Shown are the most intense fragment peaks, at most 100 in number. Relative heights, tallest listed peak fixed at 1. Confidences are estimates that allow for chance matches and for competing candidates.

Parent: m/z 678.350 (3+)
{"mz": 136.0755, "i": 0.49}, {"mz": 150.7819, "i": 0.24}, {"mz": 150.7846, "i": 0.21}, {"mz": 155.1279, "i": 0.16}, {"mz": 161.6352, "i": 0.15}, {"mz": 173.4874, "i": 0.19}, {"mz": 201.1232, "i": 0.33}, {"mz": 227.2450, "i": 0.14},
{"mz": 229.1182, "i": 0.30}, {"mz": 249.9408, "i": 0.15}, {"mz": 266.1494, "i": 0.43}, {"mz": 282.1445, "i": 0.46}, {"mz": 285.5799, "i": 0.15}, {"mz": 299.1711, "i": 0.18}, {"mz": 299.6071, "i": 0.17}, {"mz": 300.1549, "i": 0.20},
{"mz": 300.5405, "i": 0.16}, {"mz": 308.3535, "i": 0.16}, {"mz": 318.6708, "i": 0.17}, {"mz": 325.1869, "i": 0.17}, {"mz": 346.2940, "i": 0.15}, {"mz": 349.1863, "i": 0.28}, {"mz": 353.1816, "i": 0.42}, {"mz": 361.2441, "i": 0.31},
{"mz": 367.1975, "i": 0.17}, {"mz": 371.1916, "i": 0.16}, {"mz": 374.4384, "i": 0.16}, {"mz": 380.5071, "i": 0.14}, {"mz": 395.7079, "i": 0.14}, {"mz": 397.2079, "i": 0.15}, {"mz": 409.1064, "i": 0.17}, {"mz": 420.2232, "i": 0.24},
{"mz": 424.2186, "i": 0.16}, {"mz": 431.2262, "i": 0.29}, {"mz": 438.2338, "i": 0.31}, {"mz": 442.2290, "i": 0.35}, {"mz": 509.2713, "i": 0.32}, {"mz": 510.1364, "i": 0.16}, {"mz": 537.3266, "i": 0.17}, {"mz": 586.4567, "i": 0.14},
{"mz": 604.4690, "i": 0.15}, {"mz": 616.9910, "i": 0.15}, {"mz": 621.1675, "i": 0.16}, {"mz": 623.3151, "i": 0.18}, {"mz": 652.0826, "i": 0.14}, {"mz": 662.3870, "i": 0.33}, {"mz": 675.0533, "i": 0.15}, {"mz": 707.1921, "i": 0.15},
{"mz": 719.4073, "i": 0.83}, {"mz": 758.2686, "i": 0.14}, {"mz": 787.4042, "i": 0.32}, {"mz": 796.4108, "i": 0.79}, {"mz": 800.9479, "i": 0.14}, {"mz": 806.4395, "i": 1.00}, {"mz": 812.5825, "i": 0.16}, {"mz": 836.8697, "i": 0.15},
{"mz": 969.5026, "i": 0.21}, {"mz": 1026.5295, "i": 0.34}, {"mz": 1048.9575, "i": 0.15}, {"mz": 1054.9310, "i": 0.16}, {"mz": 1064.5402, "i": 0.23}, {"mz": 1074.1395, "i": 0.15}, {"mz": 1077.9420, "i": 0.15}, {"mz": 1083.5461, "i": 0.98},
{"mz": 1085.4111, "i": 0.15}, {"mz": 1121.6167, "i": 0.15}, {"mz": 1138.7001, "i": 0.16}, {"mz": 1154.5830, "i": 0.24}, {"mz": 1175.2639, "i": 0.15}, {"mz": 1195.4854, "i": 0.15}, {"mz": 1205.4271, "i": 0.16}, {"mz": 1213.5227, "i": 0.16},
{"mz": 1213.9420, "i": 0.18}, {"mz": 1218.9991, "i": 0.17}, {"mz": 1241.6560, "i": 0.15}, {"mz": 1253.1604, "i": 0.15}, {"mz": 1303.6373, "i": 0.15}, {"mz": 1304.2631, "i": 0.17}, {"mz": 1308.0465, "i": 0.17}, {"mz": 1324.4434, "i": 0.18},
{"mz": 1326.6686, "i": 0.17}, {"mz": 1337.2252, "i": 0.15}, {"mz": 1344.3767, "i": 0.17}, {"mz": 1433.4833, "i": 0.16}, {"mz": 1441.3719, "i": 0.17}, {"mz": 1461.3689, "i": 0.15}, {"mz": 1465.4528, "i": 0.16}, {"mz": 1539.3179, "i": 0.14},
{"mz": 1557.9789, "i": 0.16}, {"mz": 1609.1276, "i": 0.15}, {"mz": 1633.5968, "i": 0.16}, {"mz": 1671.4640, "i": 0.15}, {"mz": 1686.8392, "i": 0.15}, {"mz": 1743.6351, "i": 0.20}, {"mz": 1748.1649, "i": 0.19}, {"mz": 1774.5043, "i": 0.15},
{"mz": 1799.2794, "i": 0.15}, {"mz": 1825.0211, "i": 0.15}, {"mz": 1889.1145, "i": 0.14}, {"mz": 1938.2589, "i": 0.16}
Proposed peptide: EVAAAPPATAAGGYSGPGFTIK
ID confidence: 0.99
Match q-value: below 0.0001
Protein: Phosphoglycerate dehydrogenase (CHLRE_07g344400v5, A0A2K3DKV5)
Observed mass: 2032.028 Da
Residues the ladder does not order: E1-V2, P6-A8, T9-A10, P17-F19, T20-K22
Peak identities:
y3 361.2441
y6 662.3870
y7 719.4073
y8 806.4395
y9 969.5026
y10 1026.5295
y11 1083.5461
y12 1154.5830
y14 1326.6686
y17++ 796.4108
b2 229.1182
b3 300.1549
b4 371.1916
b5 442.2290
b13 1064.5402
y17-H2O++ 787.4042
b3-H2O 282.1445
b4-H2O 353.1816
b5-H2O 424.2186
a2 201.1232
internal-APP 266.1494
internal-PPAT 367.1975
internal-PPATA 438.2338
internal-PPATAA 509.2713
Imm-Y 136.0755

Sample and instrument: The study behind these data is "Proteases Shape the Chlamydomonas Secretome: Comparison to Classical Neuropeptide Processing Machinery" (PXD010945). organism=Chlamydomonas reinhardtii. Soluble secretome of mating Chlamydomonas reinhardtii gametes (plus and minus mixed) was analysed to find proteases and cleaved extracellular matrix proteins such as pherophorins. Proteins were fractionated by SDS-PAGE gel slices and identified by LC-MS/MS. Runs are replicate secretome preparations without a comparison between conditions. Experimental condition: material: soluble secretome of mating gametes; extract: SDS-PAGE gel slice, tryptic digest. Protein digestion was performed with trypsin. Measured on Orbitrap Fusion.